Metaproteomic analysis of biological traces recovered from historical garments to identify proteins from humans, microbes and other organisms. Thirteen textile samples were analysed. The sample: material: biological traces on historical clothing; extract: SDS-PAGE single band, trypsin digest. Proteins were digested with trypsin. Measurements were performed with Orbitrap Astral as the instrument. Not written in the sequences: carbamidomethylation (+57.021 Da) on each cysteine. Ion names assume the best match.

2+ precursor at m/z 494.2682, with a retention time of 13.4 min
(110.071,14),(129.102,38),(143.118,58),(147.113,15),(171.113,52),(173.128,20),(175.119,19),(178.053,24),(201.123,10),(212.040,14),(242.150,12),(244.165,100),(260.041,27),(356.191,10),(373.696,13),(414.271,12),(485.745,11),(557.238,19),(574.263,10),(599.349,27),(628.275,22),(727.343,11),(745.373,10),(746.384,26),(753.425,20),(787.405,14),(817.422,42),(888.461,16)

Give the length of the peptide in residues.
10 residues.

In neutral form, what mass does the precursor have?
First m/z − 1.00728, then × 2: 986.522 Da.

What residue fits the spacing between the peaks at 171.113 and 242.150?
The gap amounts to 71.037; the matching residue is alanine (A) at residue mass 71.037.

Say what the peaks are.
{"y1 +K": 147.113, "y2 +P": 244.165, "y4 +GI": 414.271, "y6 +NA": 599.349, "y7 +M[+15.9949]": 746.384, "y7^2": 373.696, "y8 +A": 817.422, "y9 +A": 888.461, "b2 +VA": 171.113, "b3 +A": 242.150, "b6 +M[+15.9949]NA": 574.263, "y1-18": 129.102, "y8-64": 753.425, "b6-17": 557.238, "b8-17": 727.343, "a2": 143.118, "internal NAGI": 356.191}

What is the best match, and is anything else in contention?
VAAM[+15.9949]NAGIPK [0.99]

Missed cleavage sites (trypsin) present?
None.

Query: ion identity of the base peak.
The peak at m/z 244.165 is assigned to y2, which represents the last 2 residues (PK), charge 1+.